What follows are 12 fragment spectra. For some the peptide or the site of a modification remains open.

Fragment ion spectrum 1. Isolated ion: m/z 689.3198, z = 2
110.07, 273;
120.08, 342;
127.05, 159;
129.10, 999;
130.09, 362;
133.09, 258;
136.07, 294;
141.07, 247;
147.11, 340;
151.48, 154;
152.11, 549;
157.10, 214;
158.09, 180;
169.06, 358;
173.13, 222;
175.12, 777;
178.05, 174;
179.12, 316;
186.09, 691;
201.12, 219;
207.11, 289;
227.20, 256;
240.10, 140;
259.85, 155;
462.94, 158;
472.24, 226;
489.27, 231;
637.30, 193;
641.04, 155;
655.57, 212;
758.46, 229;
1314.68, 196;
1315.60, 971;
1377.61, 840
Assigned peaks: none made
Call: none found

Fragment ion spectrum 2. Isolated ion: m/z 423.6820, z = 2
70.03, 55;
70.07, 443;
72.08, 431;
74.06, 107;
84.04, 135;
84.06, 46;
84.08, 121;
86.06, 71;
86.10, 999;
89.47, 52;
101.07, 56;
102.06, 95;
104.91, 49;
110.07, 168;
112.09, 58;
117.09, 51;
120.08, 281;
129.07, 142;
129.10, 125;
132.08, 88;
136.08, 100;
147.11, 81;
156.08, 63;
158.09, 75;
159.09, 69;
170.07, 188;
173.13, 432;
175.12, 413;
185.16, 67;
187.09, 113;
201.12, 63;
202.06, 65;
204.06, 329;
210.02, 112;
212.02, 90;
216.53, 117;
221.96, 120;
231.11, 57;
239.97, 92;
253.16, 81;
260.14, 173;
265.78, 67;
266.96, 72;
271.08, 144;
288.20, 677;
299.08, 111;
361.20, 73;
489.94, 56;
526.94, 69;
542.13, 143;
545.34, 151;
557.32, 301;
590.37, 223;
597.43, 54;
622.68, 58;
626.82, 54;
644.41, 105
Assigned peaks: none made
Call: not identified

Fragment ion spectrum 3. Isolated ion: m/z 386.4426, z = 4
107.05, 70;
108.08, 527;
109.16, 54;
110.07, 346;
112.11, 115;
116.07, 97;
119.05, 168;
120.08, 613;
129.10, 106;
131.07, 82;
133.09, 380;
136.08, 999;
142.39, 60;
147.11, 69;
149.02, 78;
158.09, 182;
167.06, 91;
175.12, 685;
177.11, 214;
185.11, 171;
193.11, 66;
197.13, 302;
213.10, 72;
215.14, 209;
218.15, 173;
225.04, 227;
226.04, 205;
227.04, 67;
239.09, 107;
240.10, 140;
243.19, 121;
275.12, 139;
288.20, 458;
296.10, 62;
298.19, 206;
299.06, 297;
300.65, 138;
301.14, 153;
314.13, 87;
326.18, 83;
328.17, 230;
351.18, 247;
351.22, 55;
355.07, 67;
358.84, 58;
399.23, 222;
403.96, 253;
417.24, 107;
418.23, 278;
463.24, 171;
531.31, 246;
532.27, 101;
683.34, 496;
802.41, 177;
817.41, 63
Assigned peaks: none made
Call: unknown

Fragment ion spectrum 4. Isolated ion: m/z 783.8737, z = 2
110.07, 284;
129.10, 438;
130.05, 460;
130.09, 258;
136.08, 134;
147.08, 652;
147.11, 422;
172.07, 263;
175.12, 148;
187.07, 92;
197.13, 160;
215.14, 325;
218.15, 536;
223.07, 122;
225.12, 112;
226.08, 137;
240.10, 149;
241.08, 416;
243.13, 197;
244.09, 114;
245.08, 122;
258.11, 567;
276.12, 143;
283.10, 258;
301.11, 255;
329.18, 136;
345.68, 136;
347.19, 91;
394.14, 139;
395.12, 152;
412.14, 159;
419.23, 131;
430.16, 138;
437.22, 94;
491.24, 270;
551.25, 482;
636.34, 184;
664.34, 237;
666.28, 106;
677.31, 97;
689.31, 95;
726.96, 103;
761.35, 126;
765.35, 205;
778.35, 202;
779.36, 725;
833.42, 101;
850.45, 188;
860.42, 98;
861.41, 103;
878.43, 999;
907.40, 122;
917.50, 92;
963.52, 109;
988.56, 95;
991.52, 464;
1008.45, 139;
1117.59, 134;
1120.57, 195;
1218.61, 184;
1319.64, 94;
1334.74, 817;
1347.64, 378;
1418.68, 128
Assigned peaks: none made
Call: no peptide assigned

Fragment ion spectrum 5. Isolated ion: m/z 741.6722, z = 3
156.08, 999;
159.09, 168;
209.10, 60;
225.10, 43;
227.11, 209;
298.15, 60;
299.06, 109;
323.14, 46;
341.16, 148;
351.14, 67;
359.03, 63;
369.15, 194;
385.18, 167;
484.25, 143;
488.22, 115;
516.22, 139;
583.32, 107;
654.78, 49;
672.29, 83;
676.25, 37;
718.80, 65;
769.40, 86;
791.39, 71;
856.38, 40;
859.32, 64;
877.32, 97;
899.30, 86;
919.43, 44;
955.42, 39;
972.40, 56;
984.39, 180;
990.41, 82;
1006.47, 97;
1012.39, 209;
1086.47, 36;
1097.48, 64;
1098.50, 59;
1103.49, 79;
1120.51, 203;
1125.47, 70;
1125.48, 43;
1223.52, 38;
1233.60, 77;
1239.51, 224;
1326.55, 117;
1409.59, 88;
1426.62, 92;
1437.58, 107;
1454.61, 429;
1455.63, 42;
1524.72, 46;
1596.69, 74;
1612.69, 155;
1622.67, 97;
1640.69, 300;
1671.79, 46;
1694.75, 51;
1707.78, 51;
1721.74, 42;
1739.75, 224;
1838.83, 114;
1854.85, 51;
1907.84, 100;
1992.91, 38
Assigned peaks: none made
Call: not identified

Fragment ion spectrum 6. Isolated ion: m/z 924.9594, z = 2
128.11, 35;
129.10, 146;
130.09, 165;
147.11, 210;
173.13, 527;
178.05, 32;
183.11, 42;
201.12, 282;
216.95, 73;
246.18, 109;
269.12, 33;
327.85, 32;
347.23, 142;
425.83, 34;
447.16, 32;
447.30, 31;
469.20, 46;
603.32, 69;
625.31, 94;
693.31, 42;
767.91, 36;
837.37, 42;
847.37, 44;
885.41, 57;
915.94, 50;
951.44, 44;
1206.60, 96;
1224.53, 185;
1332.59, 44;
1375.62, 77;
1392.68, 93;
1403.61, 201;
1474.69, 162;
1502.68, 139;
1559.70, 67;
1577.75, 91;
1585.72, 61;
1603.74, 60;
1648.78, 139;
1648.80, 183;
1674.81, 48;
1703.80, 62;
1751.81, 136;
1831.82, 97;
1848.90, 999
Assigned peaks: none made
Call: no confident match

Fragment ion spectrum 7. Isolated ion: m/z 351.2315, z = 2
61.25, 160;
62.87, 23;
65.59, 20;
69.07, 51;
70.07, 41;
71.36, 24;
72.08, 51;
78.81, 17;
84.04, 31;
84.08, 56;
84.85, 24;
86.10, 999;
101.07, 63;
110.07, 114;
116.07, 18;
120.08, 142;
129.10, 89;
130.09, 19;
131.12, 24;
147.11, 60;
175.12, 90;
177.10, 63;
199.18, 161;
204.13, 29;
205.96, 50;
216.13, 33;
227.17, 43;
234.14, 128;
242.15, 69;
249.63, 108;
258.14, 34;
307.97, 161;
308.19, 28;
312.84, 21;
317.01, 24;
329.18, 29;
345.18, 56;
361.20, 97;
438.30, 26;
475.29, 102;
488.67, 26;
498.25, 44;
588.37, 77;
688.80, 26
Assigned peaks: 147.11 y1+; 204.13 y2+; 475.29 y5+; 588.37 y6+; 227.17 b2+; 129.10 y1-H2O+; 130.09 y1-NH3+; 199.18 a2+; 329.18 internal TGLG; 84.08 Imm-K-NH3; 86.10 Imm-L/I
Call: ILTGLGK
Estimated confidence: 20%
Not ruled out: LLLGSAK (confidence 10%)

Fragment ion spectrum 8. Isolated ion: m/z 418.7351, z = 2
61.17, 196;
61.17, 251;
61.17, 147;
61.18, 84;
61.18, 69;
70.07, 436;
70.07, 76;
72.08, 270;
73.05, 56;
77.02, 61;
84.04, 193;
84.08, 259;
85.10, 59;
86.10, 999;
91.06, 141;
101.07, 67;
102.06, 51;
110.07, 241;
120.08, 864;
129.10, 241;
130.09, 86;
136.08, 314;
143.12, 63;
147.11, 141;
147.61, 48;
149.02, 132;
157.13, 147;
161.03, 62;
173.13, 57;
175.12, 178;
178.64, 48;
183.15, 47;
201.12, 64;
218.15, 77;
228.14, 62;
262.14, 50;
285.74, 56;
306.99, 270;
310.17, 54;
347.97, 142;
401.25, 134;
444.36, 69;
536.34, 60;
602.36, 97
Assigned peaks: none made
Call: unassigned

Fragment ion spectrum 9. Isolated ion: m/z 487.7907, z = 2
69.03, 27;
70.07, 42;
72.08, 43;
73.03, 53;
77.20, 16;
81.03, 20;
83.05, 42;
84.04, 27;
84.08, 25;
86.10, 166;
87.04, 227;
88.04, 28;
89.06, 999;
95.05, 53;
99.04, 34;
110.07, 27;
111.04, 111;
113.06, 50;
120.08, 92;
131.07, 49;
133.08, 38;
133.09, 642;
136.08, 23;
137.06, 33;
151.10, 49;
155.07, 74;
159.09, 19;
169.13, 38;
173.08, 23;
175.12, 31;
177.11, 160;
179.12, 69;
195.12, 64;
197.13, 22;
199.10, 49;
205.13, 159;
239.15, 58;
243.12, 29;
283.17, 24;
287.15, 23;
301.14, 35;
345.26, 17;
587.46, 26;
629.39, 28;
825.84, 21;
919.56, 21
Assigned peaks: none made
Call: unidentified

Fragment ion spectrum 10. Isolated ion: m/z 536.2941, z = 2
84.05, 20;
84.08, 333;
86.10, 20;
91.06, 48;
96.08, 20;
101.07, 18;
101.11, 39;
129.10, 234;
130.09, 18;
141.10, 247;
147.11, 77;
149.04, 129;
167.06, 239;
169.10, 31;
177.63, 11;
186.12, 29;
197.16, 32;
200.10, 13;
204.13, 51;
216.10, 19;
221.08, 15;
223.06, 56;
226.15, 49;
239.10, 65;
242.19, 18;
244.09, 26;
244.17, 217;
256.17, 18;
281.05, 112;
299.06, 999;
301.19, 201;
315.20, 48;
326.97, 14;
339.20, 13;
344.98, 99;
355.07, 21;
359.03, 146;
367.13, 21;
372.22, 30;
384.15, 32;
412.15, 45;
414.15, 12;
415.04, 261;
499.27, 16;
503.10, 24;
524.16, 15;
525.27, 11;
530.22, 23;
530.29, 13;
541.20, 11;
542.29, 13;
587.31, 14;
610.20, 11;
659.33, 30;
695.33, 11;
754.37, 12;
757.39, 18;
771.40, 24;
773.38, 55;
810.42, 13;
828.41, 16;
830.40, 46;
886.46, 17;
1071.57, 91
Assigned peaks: 147.11 y1+; 244.17 y2+; 315.20 y3+; 757.39 b8+; 828.41 b9+; 129.10 y1-H2O+; 130.09 y1-NH3+; 226.15 y2-H2O+; 810.42 b9-H2O+; 101.11 a1+; 1071.57 precursor+; 84.05 Imm-E-H2O; 84.08 Imm-K-NH3
Call: KAGDAEGKAPK
Estimated confidence: 45%
Not ruled out: DGRELSLGPK (confidence 20%); KGADAEGKAPK (confidence 5%)

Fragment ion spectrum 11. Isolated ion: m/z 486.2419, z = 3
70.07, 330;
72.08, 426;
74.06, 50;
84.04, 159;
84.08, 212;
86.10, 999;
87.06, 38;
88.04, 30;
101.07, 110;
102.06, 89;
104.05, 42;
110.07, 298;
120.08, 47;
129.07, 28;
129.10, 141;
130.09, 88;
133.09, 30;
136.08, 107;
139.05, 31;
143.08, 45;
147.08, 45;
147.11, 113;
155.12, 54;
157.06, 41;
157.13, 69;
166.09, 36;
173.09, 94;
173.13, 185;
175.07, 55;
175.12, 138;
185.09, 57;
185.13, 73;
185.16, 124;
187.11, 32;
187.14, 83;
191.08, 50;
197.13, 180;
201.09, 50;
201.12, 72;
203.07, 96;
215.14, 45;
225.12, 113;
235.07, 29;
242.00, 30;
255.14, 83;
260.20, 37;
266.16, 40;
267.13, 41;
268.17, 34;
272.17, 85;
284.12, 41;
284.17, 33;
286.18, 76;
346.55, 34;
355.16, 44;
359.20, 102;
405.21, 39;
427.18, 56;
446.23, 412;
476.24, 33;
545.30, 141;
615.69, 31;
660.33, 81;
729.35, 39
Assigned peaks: none made
Call: no confident match

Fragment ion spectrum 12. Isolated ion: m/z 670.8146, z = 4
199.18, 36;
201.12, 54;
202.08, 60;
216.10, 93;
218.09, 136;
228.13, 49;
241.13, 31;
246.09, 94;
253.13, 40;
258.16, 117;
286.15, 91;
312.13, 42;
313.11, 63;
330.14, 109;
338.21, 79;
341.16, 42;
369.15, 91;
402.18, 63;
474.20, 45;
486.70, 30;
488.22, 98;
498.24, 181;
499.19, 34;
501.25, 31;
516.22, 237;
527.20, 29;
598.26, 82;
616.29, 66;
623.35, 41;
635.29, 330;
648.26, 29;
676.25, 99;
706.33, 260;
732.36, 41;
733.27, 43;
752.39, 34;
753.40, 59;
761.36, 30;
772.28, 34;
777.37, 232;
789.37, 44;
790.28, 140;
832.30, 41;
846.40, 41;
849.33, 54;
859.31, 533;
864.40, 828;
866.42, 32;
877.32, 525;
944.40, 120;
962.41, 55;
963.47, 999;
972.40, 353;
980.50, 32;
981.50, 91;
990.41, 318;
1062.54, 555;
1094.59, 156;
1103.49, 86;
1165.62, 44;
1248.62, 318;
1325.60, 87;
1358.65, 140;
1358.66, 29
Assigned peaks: none made
Call: no confident match

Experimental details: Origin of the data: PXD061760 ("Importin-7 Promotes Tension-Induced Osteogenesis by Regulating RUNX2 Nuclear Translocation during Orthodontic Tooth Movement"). This one is from Rattus norvegicus. The digesting enzyme was trypsin. Data acquired on Q Exactive. These are deconvoluted peaks, so an ion of higher charge, the precursor included, can appear at its 1+ m/z.